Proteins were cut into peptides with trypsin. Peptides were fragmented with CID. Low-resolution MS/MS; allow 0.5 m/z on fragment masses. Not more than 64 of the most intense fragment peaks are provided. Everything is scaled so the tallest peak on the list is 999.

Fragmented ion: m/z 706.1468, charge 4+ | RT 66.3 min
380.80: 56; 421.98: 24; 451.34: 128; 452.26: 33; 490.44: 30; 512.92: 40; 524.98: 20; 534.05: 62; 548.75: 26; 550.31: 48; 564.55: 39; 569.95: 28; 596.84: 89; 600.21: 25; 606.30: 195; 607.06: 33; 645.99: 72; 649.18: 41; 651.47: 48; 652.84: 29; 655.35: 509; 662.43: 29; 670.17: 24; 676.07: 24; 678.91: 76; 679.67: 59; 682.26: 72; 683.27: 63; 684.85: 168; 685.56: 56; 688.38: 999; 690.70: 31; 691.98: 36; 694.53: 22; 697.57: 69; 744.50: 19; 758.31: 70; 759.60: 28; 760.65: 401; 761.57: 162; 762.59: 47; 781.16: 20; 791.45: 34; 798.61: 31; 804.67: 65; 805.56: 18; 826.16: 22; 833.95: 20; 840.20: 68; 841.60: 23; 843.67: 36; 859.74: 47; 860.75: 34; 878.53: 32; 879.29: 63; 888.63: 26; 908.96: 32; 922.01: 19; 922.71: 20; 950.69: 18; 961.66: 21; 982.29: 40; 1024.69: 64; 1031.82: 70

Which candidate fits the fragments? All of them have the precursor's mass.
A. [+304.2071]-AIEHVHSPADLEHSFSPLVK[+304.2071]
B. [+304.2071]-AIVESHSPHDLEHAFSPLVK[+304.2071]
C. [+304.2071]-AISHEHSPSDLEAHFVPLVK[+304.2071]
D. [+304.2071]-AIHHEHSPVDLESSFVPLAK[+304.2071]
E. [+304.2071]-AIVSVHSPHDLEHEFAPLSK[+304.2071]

C: [+304.2071]-AISHEHSPSDLEAHFVPLVK[+304.2071].

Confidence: almost certain, 99%
Assigned peaks:
451.34 y1
550.31 y2
760.65 y4
859.74 y5
606.30 b14+++
655.35 b15+++
688.38 b16+++
452.26 y1 M+1
761.57 y4 M+1